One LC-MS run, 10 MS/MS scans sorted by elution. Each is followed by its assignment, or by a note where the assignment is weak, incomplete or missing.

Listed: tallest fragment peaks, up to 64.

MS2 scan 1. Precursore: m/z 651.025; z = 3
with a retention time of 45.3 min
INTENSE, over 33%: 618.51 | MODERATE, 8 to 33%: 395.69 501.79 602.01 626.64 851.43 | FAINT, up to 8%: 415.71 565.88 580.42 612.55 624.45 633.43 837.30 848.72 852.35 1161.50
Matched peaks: 395.69 y3^2; 501.79 y5^2; 1161.50 b10; 851.43 b8-H3PO4; 618.51 p-H3PO4^3; 852.35 b8-H3PO4+i
Suggested sequence: (tmt)-AAQGPAGS(ph)PDK(tmt)GK(tmt)
How sure: 60%
Next best: none

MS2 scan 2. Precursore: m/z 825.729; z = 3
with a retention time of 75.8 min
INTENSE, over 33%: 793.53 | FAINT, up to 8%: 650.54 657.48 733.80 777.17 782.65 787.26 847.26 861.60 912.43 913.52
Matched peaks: 650.54 y11^2; 912.43 b8; 793.53 p-H3PO4^3; 913.52 b8+i
Suggested sequence: (tmt)-GALGEPSAPS(ph)AREEEQPVGER
How sure: 85%
Next best: none
Mods: a TMT 6/10/11-plex tag on the N-terminus and phosphorylation on S10
Monoisotopic mass: 2474.1642 Da
Bond coverage: 2 of 20
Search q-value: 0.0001
From protein: Centriole, cilia and spindle-associated protein (Ccsap, Q8QZT2)
Location: 70-90
Organism: Mus musculus

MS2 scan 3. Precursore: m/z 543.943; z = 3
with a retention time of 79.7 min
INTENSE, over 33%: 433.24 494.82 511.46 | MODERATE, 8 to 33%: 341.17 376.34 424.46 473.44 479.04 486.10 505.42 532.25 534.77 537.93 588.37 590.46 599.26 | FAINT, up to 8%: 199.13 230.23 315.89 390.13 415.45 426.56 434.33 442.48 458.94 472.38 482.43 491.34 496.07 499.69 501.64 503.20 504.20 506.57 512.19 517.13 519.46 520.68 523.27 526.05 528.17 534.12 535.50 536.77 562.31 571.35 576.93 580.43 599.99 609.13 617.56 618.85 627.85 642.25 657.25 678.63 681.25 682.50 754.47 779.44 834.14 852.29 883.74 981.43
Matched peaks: 376.34 y1; 433.24 y2; 562.31 y3; 779.44 b5; 981.43 b7; 491.34 b7^2; 534.77 b8^2; 599.26 b9^2; 627.85 b10^2; 580.43 b4-H3PO4; 341.17 b5-H3PO4^2; 486.10 b8-H3PO4^2; 590.46 b9-H2O^2; 511.46 p-H3PO4^3; 537.93 p-H2O^3; 434.33 y2+i
Suggested sequence: (tmt)-APS(ph)LTSDSEGK(tmt)
How sure: 90%
Next best: (tmt)-APSLT(ph)SDSEGK(tmt) (10%)
Mods: a TMT 6/10/11-plex tag on the N-terminus, phosphorylation on S3 and a TMT 6/10/11-plex tag on K11
Monoisotopic mass: 1628.8064 Da
Bond coverage: 5 of 10
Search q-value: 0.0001
From protein: Protein transport protein Sec16A (Sec16a, E9QAT4)
Location: 2099-2109
Organism: Mus musculus

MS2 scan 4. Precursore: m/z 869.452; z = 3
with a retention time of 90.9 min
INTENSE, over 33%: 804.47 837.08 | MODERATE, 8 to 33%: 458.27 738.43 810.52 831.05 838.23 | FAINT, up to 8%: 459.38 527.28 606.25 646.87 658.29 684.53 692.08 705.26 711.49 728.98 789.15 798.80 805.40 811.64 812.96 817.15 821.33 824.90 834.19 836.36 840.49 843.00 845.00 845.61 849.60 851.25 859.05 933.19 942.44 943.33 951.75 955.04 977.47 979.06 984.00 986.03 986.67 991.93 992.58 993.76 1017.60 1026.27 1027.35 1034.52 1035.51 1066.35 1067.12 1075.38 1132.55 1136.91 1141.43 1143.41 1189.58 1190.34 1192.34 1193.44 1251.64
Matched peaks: 705.26 y4; 834.19 y5; 933.19 y6; 1075.38 y14^2; 458.27 b2; 527.28 b3-H3PO4; 738.43 y9^2 or b15-H2O^3; 459.38 b2+i
Suggested sequence: (tmt)-LDS(ph)PSRS(ph)PSK(tmt)VEVTEK(tmt)
How sure: 75%
Next best: (tmt)-LDS(ph)PSRSPS(ph)K(tmt)VEVTEK(tmt) (10%); (tmt)-LDS(ph)PS(ph)RSPSK(tmt)VEVTEK(tmt) (5%)
From protein: Phospholipid transfer protein C2CD2L (C2cd2l, Q80X80)
Location: 462-477
Organism: Mus musculus

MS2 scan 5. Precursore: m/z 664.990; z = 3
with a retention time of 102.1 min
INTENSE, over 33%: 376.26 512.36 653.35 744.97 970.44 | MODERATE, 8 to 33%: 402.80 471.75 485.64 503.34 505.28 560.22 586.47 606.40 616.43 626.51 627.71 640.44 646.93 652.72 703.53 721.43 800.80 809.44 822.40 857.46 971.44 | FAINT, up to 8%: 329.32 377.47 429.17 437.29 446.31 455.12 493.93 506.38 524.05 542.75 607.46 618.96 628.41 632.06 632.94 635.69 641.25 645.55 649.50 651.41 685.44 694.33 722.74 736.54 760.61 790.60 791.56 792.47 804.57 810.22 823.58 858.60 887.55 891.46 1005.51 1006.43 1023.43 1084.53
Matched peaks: 376.26 y1; 505.28 y2; 606.40 y3; 721.43 y4; 822.40 y5; 1023.43 y7; 512.36 y7^2; 857.46 b5; 970.44 b6; 485.64 b6^2; 1084.53 b7; 542.75 b7^2; 586.47 b8^2; 694.33 b10^2; 744.97 b11^2; 809.44 b12^2; 891.46 y6-H2O; 1005.51 y7-H2O; 503.34 y7-H2O^2; 493.93 b7-H3PO4^2; 800.80 b12-H2O^2 or b12-NH3^2; 506.38 y2+i; 607.46 y3+i; 823.58 y5+i; 858.60 b5+i; 971.44 b6+i
Suggested sequence: (tmt)-ESS(ph)PFINSTDTEK(tmt)
How sure: 95%
Next best: none
Mods: a TMT 6/10/11-plex tag on the N-terminus, phosphorylation on S3 and a TMT 6/10/11-plex tag on K13
Monoisotopic mass: 1991.9495 Da
Bond coverage: 8 of 12
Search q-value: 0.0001
From protein: Solute carrier family 12 member 5 (Slc12a5, Q91V14)
Location: 47-59
Organism: Mus musculus

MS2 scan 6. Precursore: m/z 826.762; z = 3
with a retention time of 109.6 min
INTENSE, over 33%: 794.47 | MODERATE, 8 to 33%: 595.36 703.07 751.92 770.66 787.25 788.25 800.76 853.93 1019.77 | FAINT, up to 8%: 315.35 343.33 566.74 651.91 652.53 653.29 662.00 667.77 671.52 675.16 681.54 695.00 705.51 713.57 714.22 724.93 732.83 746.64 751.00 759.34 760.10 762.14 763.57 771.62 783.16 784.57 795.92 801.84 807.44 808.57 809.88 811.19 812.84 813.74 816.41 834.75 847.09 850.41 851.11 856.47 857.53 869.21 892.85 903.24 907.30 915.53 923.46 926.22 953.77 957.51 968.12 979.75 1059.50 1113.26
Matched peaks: 595.36 y12^2; 787.25 y16^2; 770.66 b13^2; 807.44 b6-H3PO4; 315.35 a1; 1019.77 b19-H3PO4^2 or y21-H3PO4^2; 794.47 p-H3PO4^3; 808.57 b6-H3PO4+i
Suggested sequence: (tmt)-LPNLAS(ph)PSAEGPPRPSPGTAPR
How sure: 85%
Next best: none
Mods: a TMT 6/10/11-plex tag on the N-terminus and phosphorylation on S6
Monoisotopic mass: 2477.2631 Da
Bond coverage: 3 of 21
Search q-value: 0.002
From protein: Target of Myb1 membrane trafficking protein (Tom1, O88746)
Location: 457-478
Organism: Mus musculus

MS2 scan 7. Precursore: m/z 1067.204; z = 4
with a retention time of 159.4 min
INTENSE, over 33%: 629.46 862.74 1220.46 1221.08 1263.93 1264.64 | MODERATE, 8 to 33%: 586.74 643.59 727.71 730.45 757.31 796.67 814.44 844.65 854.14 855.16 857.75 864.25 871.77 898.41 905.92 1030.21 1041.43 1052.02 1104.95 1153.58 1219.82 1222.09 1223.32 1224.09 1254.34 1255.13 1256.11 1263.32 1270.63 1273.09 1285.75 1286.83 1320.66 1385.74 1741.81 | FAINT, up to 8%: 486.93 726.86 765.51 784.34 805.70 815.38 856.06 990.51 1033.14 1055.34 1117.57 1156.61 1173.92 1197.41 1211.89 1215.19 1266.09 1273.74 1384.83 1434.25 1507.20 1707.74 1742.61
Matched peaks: 726.86 y13^2; 862.74 y16^2; 1220.46 y22^2; 1263.93 y23^2; 1384.83 y25^2; 629.46 b5; 730.45 b6; 844.65 b7; 486.93 b8^2; 1270.63 b10; 757.31 y7-NH3; 1285.75 b11-H3PO4; 1507.20 b27-H3PO4^2
Suggested sequence: (tmt)-AASGITNQMS(ph)IDELSPC(cam)EEEAPSSPAEDEHNQNGNLD
How sure: 75%
Next best: (tmt)-AASGITNQMSIDELS(ph)PC(cam)EEEAPSSPAEDEHNQNGNLD (10%)
From protein: Dual specificity calcium/calmodulin-dependent 3',5'-cyclic nucleotide phosphodiesterase 1B (Pde1b, Q01065)
Location: 499-535
Organism: Mus musculus

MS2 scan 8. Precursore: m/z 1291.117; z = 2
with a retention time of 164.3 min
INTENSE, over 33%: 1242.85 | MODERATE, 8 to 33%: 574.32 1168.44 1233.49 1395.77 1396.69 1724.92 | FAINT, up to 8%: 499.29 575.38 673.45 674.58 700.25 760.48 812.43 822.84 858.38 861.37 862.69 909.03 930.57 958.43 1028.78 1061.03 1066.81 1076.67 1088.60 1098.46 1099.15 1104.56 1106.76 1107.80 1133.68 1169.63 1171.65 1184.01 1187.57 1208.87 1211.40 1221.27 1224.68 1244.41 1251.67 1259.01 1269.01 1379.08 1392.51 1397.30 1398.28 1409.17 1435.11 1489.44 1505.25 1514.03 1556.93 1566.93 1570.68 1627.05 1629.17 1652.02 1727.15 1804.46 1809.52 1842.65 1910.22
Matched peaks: 574.32 y5; 673.45 y6; 1395.77 y13; 862.69 y17^2; 858.38 b5; 760.48 b5-H3PO4; 1098.46 b8-NH3; 1088.60 b9-H3PO4; 1168.44 b9-H2O; 575.38 y5+i
Suggested sequence: (tmt)-AQS(ph)FDVASAPPAAEWAVPQSSR
How sure: 90%
Next best: none
Mods: a TMT 6/10/11-plex tag on the N-terminus and phosphorylation on S3
Monoisotopic mass: 2580.2213 Da
Bond coverage: 4 of 21
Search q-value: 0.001
From protein: Intersectin-1 (Itsn1, Q9Z0R4)
Location: 201-222
Organism: Mus musculus

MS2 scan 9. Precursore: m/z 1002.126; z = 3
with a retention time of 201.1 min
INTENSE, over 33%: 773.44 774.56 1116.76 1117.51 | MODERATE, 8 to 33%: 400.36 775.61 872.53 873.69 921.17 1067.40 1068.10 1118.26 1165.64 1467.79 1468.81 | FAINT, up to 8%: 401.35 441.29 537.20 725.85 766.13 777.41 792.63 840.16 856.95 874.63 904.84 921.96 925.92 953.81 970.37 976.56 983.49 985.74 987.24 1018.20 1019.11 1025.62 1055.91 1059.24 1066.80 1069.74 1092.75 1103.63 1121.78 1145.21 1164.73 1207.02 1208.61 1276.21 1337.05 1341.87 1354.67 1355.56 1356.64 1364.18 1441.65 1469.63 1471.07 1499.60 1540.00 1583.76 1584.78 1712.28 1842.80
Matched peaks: 773.44 y7; 872.53 y8; 1164.73 y10; 400.36 b2; 1092.75 b8; 1354.67 b10; 1467.79 b11; 921.17 b14^2; 1116.76 b17^2; 983.49 y9-H2O; 1018.20 b16-H3PO4^2; 1067.40 b16^2 or b17-H3PO4^2; 873.69 y8+i
Suggested sequence: (tmt)-GLPS(ph)NNSLDFLDEEYEVPDLDGTR
How sure: 50%
Next best: (tmt)-GLPSNNS(ph)LDFLDEEYEVPDLDGTR (40%)

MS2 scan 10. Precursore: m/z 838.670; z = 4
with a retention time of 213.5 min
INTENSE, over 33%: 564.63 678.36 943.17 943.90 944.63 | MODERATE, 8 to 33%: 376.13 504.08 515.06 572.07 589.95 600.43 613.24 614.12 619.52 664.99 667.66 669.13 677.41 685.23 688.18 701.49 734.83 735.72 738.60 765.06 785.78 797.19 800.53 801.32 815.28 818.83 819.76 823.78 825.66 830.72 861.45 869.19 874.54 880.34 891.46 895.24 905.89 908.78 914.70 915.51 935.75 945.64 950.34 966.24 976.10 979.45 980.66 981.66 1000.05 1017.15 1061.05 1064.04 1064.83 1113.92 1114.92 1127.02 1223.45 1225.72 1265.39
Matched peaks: 564.63 y10^2; 914.70 y16^2; 943.17 y17^2; 880.34 b6; 979.45 b7; 1225.72 b9; 1064.04 y19^2 or b18-H3PO4^2; 1113.92 y20^2 or b19-H3PO4^2
Suggested sequence: (tmt)-TS(ph)PTPSVFVELGEEELEAVTARPEAVER
How sure: 75%
Next best: (tmt)-TSPT(ph)PSVFVELGEEELEAVTARPEAVER (5%)
From protein: Bcl-2-like protein 13 (Bcl2l13, P59017)
Location: 342-369
Organism: Mus musculus

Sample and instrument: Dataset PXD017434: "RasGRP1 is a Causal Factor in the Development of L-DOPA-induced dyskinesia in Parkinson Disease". The specimen is from Mus musculus. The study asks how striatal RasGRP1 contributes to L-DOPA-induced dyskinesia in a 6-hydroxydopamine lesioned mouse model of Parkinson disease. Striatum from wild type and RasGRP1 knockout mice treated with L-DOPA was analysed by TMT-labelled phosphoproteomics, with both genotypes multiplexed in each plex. Striatum lysed in RIPA, acetone precipitated, reduced/alkylated, trypsin digested, TMT labelled and pooled; phosphopeptides enriched with Fe-NTA; nanoLC on PepMap C18 (240 min gradient), Orbitrap Fusion SPS-MS3. Experimental condition: material: striatum; treatment: L-DOPA; extract: phosphopeptide enrichment (Fe-NTA). Proteolytic enzyme: trypsin. Mass spectrometer Orbitrap Fusion, fragmentation CID. Fragment m/z values are accurate only to about 0.5.